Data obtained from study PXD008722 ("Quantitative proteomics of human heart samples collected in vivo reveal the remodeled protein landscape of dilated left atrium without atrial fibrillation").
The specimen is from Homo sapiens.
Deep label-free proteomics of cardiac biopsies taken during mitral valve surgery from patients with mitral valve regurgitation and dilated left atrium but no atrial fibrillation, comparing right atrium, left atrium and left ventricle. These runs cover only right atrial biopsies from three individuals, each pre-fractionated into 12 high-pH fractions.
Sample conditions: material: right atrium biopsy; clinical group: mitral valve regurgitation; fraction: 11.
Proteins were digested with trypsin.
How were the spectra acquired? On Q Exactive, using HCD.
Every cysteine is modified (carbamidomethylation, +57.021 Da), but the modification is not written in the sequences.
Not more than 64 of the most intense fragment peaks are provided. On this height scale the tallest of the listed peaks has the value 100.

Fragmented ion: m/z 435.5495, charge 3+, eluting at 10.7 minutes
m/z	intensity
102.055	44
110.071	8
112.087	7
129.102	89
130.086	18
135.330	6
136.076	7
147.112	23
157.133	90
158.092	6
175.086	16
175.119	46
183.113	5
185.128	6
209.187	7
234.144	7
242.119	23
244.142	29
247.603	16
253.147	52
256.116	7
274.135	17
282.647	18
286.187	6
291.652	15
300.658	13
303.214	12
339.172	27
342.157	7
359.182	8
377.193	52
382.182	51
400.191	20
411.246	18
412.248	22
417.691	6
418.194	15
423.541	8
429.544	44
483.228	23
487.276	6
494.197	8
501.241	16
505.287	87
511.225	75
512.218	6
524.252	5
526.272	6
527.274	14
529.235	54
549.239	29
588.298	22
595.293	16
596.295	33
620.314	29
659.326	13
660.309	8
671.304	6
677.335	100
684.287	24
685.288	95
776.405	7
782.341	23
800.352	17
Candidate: ENREVGDW(ox)RK (confidence 90%)
Elemental formula: C54H85N19O19
From protein: Troponin I, cardiac muscle (TNNI3, P19429)
Neutral mass: 1303.627 Da
Order not shown by the fragments: N2-R3
Interpreted peaks: a1 102.055, immonium R-NH3 112.087, y1-H2O 129.102, y1-NH3 130.086, y1 147.112, y3++ 253.147, b4-H2O++ 256.116, y2-NH3 286.187, y2 303.214, y5++ 339.172, internal-W(ox)R 359.182, b3-H2O 382.182, b3 400.191, precursor-H2O+++ 429.544, y3-H2O 487.276, a4 501.241, y3 505.287, b4-H2O 511.225, b4 529.235, y9++ 588.298, y4 620.314, y5-H2O 659.326, y5-NH3 660.309, y5 677.335, y6 776.405, b7-H2O 782.341, b7 800.352